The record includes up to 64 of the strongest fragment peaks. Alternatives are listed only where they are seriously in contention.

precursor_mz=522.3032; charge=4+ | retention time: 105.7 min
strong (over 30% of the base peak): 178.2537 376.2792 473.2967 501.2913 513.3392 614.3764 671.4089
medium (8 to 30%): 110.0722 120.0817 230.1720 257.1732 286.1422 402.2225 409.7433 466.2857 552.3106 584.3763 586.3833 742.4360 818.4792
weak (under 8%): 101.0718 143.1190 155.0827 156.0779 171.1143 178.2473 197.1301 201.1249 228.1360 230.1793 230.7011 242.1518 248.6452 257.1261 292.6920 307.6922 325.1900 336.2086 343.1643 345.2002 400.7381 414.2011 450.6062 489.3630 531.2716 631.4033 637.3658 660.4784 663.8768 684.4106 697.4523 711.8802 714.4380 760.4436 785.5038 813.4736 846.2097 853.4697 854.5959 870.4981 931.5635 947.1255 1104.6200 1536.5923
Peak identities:
ion	m/z
b3	501.2913
y1	376.2792
b4	614.3764
y2	513.3392
y4	671.4089
a3	473.2967
y5	818.4792
b2	402.2225
cleaved tag	230.1720
y3	584.3763
b5	742.4360
y5^2	409.7433
F immonium	120.0817
y8^2	552.3106
y6^2	466.2857
y2^2	257.1732
internal LGD	286.1422
H immonium	110.0722
a4	586.3833
Q immonium	101.0718
y4^2	336.2086
b7	870.4981
internal GL-CO	143.1190
b1	345.2002
y6	931.5635
internal LQ	242.1518
internal GL	171.1143
internal GLGD	343.1643
y10^2	637.3658
b7-NH3	853.4697
y3^2	292.6920
y11-H2O^2	663.8768
a5	714.4380
b6	813.4736
y5-H2O^2	400.7381
internal GLG	228.1360
internal QAG	257.1261
Interpretation: (tmt)-DGVLQAGLGDIFSAHK(tmt)
Confidence: 99%
Error: +10.2 ppm
Matched intensity: 82%
Cleavages seen: 14 of 15
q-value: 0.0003
From protein: Peptidase U62 modulator of DNA gyrase (Dhaf_4088, B8FT81)
Species: Desulfitobacterium hafniense
Neutral mass: 2085.184 Da

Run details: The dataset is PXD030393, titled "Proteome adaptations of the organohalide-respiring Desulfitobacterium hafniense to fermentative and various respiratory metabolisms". Organism: Desulfitobacterium hafniense DCB-2. The sample: strain: DCB-2; material: cells; extract: OFF-Gel peptide fraction; fraction: 05. Proteolysis: trypsin. Instrument: Orbitrap Fusion Lumos; fragmentation: HCD.